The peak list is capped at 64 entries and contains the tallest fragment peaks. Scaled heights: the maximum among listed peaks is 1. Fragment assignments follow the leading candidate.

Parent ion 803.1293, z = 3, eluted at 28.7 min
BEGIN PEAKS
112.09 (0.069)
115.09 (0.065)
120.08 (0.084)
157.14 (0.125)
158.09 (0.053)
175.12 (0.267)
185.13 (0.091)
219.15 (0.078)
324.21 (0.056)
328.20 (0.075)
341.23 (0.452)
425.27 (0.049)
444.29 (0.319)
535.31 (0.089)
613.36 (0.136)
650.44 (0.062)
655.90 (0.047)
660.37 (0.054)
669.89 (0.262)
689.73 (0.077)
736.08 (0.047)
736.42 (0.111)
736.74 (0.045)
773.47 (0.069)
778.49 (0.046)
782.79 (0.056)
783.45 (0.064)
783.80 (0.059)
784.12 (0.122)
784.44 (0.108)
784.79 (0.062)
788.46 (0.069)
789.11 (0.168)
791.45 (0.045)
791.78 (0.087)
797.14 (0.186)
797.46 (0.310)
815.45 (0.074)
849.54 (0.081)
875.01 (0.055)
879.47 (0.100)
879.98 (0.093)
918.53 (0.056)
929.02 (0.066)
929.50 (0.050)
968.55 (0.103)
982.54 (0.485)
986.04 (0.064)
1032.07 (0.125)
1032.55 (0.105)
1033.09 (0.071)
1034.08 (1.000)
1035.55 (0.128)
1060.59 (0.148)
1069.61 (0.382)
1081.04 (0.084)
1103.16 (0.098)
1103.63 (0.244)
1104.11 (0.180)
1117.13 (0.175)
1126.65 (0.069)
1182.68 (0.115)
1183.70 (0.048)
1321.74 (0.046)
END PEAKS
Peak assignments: 112.09 -> imm(R-17), 120.08 -> imm(F), 157.14 -> a2, 158.09 -> y1-17, 175.12 -> y1, 185.13 -> b2, 324.21 -> b3-17, 328.20 -> y3-17, 341.23 -> b3, 425.27 -> b8^2, 444.29 -> y4, 535.31 -> y10^2, 613.36 -> y11^2, 650.44 -> b6, 660.37 -> y6, 669.89 -> b12^2, 689.73 -> y19^3, 773.47 -> y7, 778.49 -> b7, 797.14 -> parent-18^3, 797.46 -> parent-17^3, 815.45 -> y15^2, 849.54 -> b8, 879.47 -> y16^2, 929.02 -> y17^2, 982.54 -> b18^2, 1032.07 -> b19^2, 1034.08 -> y19^2, 1060.59 -> b20^2, 1069.61 -> y10, 1103.63 -> y20-17^2, 1117.13 -> b21^2, 1182.68 -> b11, 1321.74 -> b12-17
Proposed peptides:
1) AIRPLVQAFGERPQALSEVGLR (confident, 99%)
Modified residues: none
Chemical formula: C107H179N33O30
Calculated mass: 2406.3496 Da
Intensity explained: 71%
Bond coverage: 14 of 21
Protein: DUF3786 domain-containing protein (DEACI_1749, A0A8S0XCK6)
Position in protein: 108-129
Species: Acididesulfobacillus acetoxydans
Neutral mass: 2406.366 Da
Residues the ladder does not order: A1-I2, P4-L5, F9-E11, P13-A15, S17-E18

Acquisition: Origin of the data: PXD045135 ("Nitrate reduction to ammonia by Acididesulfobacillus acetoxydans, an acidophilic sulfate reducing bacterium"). Sampled organism(s): Acididesulfobacillus acetoxydans. Recorded for this sample: strain: DSM 29876; material: cells; medium: anoxic basal medium with glycerol and yeast extract; time: mid-exponential phase; treatment: nitrate as electron acceptor (20 mM nitrate). The sample was digested using trypsin. Mass spectrometer: Orbitrap Exploris 480. Fragmentation method: HCD.